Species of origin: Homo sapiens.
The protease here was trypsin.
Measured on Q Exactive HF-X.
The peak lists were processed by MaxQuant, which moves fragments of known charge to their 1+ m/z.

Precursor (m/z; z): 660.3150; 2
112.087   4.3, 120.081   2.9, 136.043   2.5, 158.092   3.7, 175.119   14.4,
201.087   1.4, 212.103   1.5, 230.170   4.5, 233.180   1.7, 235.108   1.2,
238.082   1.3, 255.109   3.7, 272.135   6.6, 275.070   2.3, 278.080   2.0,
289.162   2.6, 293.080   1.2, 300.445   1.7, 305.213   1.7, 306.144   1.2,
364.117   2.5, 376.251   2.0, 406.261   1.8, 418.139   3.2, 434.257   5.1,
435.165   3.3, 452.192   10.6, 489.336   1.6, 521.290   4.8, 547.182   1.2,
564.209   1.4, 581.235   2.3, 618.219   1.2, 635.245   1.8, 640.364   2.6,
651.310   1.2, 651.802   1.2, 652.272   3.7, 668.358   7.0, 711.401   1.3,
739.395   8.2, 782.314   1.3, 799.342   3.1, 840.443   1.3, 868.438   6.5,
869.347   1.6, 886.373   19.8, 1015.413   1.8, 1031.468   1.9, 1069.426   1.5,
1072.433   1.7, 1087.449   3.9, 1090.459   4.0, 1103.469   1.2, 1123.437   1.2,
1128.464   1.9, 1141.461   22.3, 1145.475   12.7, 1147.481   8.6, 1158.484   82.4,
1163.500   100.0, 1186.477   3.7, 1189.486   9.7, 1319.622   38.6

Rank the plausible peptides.
(tmtpro)-ESFAEM(diox)NR, probable

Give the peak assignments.
immonium R-NH3 (112.087); immonium F (120.081); y1-NH3 (158.092); y1 (175.119); y2-NH3 (272.135); y2 (289.162); whole tag (305.213); SFA internal (306.144); AEM(diox) internal (364.117); a1 (406.261); b1 (434.257); y3-NH3 (435.165); y3 (452.192); b2 (521.290); y4-NH3 (564.209); y4 (581.235); y5-NH3 (635.245); a3 (640.364); precursor-H2O++ (651.310); precursor-NH3++ (651.802); y5 (652.272); b3 (668.358); a4 (711.401); b4 (739.395); y6-NH3 (782.314); y6 (799.342); a5 (840.443); b5 (868.438); y7-NH3 (869.347); y7 (886.373); b6 (1031.468); precursor (1319.622)

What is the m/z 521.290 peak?
m/z 521.290 is b2: the first 2 residues (ES), charge 1+.

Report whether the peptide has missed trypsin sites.
No.

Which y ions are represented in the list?
y1, y2, y3, y4, y5, y6 and y7.